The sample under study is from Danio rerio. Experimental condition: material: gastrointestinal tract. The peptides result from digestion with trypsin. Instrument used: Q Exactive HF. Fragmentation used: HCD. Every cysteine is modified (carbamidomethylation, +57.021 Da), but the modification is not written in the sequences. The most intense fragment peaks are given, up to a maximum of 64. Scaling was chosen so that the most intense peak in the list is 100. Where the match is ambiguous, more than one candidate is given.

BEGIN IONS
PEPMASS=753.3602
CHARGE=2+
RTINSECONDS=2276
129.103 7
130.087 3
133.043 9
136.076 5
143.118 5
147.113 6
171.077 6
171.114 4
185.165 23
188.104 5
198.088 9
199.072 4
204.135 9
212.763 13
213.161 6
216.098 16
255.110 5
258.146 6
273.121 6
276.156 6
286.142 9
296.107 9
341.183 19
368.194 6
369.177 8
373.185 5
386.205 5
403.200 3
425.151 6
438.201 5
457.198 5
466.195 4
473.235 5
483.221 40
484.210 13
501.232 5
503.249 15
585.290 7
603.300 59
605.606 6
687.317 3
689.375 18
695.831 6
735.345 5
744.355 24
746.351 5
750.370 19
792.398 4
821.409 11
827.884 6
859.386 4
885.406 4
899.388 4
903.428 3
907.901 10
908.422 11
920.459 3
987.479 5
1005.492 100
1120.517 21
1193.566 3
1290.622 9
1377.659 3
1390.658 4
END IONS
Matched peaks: 147.11 [y1 +K], 276.16 [y2 +E], 603.30 [y5 +PTE], 750.37 [y6 +F], 821.41 [y7 +A], 1005.49 [y9 +PS], 503.25 [y9²⁺], 1120.52 [y10 +D], 1290.62 [y12 +GL], 1377.66 [y13 +S], 216.10 [b2 +QS], 273.12 [b3 +G], 386.21 [b4 +L], 501.23 [b5 +D], 903.43 [b9], 129.10 [y1-H2O], 130.09 [y1-NH3], 258.15 [y2-H2O], 585.29 [y5-H2O], 987.48 [y9-H2O], 198.09 [b2-H2O], 199.07 [b2-NH3], 255.11 [b3-H2O], 368.19 [b4-H2O], 369.18 [b4-NH3], 483.22 [b5-H2O], 484.21 [b5-NH3], 885.41 [b9-H2O], 188.10 [a2], 473.24 [a5], 744.36 [precursor-H2O²⁺], 143.12 [internal GL-CO], 171.11 [internal GL], 286.14 [internal GLD], 403.20 [internal PSAF], 457.20 [internal PTEE]
Peptide matches:
  QSGLDPSAFPTEEK (confidence 0.99)
Modifications: none
Intensity explained: 69%
Bond coverage: 10 of 13
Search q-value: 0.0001
From protein: Methylthioribulose-1-phosphate dehydratase (apip, Q66I75)
Location: 225-238
Measured neutral mass: 1504.706 Da
Residues whose order the peaks leave open: P6-S7, P10-E12